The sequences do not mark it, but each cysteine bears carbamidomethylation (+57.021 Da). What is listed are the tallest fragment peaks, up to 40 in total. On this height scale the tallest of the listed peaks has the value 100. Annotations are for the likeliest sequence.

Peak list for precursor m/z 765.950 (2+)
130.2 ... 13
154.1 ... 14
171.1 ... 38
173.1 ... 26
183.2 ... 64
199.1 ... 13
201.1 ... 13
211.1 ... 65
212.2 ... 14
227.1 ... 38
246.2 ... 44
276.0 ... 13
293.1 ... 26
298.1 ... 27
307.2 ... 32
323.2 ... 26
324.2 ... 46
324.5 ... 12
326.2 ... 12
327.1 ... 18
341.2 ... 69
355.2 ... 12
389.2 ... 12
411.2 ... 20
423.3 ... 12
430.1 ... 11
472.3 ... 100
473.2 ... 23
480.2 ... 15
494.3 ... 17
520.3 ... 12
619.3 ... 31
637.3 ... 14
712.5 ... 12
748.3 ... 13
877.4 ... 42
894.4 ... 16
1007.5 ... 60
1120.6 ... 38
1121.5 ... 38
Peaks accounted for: a_2 at 173.1, b_2-H2O at 183.2, b_2 at 201.1, y_2 at 246.2, b_3 at 298.1, b_4 at 411.2, y_4 at 472.3, y_4 M+1 at 473.2, y_5 at 619.3, b_6 at 637.3, y_6-H2O or b_7-NH3 at 748.3, y_7-NH3 at 877.4, y_7 at 894.4, y_8 at 1007.5, y_9 at 1120.6
Best candidate: SLPIILQFFPEVK
Confidence in the match: very strong
Mods: none; Chemical formula: C76H119N15O18; Theoretical neutral mass: 1529.8858 Da; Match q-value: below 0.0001; Source protein: Glycosyl transferase, group 1 (Tery_1135, Q116S7); Location: 230-242; Taxon: Trichodesmium erythraeum; Precursor neutral mass: 1529.885 Da; Order taken from the database: S1-L2, Q7-F8, P10-E11, V12-K13

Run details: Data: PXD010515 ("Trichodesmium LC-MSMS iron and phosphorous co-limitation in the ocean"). The biological source of the sample is Trichodesmium erythraeum IMS101. Sample conditions: strain: IMS101. enzyme=trypsin. Measured on Orbitrap Fusion. Fragment tolerance: 0.5 m/z.